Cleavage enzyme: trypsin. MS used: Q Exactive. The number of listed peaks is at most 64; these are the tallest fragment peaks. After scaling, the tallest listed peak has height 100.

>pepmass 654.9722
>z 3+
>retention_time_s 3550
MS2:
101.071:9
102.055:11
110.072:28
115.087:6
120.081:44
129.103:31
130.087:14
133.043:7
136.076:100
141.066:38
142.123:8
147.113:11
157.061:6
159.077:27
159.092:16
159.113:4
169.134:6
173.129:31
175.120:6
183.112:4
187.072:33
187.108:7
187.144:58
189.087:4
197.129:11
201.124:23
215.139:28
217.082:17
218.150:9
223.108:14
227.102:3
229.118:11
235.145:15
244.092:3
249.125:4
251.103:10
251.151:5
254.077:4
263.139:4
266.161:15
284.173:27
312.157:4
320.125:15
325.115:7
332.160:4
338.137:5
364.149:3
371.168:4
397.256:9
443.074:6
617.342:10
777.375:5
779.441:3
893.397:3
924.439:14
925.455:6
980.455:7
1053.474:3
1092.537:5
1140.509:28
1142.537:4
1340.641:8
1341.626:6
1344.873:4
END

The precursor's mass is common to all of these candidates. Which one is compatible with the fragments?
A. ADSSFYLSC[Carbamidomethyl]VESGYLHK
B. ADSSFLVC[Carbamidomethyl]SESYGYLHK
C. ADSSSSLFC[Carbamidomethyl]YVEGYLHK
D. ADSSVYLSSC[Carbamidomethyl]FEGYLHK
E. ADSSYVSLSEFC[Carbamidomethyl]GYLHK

E (ADSSYVSLSEFC[Carbamidomethyl]GYLHK). Matched b and y ions: 5 for A, 5 for B, 5 for C, 8 for D and 10 for E.

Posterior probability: 99%
Fragment assignments: 102.055 immonium E; 110.072 immonium H; 120.081 immonium F; 129.103 y1-H2O; 130.087 y1-NH3; 133.043 immonium C(cam); 136.076 immonium Y; 147.113 y1; 159.077 a2; 159.113 int VS-CO; 173.129 int SL-CO; 183.112 int SL-H2O; 187.072 b2; 187.108 int VS; 189.087 int SE-CO; 201.124 int SL; 217.082 int SE; 223.108 int SY-CO; 235.145 int YV-CO; 251.103 int SY; 251.151 int LH; 263.139 int YV; 266.161 y2-H2O; 284.173 y2; 320.125 int SSY-H2O; 338.137 int SSY; 364.149 int SEF; 397.256 y3; 617.342 y5; 777.375 y6; 924.439 y7; 1053.474 y8; 1140.509 y9; 1340.641 y11